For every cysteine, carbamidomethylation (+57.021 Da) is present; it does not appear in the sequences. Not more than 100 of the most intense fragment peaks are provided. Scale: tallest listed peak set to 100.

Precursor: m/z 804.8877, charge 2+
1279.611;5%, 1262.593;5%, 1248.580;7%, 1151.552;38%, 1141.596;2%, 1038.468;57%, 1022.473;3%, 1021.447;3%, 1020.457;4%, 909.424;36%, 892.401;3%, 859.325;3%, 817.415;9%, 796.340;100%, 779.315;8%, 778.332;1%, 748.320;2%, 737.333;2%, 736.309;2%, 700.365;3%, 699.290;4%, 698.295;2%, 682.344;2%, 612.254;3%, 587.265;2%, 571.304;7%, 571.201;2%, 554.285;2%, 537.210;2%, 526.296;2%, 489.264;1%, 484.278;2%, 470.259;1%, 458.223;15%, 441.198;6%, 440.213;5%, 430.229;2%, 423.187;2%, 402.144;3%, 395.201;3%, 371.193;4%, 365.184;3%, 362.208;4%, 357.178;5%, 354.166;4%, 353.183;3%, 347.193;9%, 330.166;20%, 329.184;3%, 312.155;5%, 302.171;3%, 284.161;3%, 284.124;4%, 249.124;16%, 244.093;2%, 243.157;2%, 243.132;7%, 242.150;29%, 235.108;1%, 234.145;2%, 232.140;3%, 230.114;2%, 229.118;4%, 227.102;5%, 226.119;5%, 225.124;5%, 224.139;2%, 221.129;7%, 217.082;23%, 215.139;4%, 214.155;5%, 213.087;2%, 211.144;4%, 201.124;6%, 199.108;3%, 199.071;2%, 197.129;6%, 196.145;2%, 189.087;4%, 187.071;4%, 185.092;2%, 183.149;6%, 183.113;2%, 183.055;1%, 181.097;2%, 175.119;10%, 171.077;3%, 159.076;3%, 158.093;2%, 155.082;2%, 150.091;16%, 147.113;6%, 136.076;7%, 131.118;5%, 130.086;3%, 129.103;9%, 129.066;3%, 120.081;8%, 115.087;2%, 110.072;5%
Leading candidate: TDLQIELPSGCYGR
Confidence: confident
PTMs: only the fixed ones
Calculated monoisotopic mass: 1607.7614 Da
Mass error: -0.3 ppm
Explained intensity: 70%
Bonds covered: 11 of 13
Stretches of unproven order: T1-D2, G10-C11
Ions assigned:
136.076 immonium Y
158.093 y1-NH3+
175.119 y1+
183.149 int(LP-CO)
185.092 int(PS)
189.087 a2+
199.071 b2-H2O+
201.124 int(DL-CO)
211.144 int(LP)
214.155 int(LQ-CO)
215.139 int(IE-CO)
217.082 b2+
225.124 int(IE-H2O)
229.118 int(DL)
232.140 y2+
242.150 int(LQ)
243.132 int(IE)
302.171 a3+
312.155 b3-H2O+
330.166 b3+
353.183 int(QIE-H2O)
357.178 int(DLQ)
371.193 int(QIE)
395.201 y3+
402.144 int(PSGC)
430.229 a4+
440.213 b4-H2O+
441.198 b4-NH3+
458.223 b4+
470.259 int(DLQI)
484.278 int(LQIE)
554.285 b5-NH3+
571.304 b5+
612.254 y5+
682.344 b6-H2O+
699.290 y6+
778.332 y7-H2O+
779.315 y7-NH3+
796.340 y7+
892.401 y8-NH3+
909.424 y8+
1020.457 y9-H2O+
1021.447 y9-NH3+
1038.468 y9+
1151.552 y10+
1262.593 y11-NH3+
1279.611 y11+

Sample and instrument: Species listed for the study: Spodoptera frugiperda and Trichoplusia ni. Sample details: strain: Sf21; material: cells; extract: tryptic peptides, high pH reversed-phase prefractionated; method: MaxQuant Andromeda peak list, HCD FTMS. Enzyme: trypsin. Where isotope peaks gave a fragment's charge, it was converted to its singly charged m/z.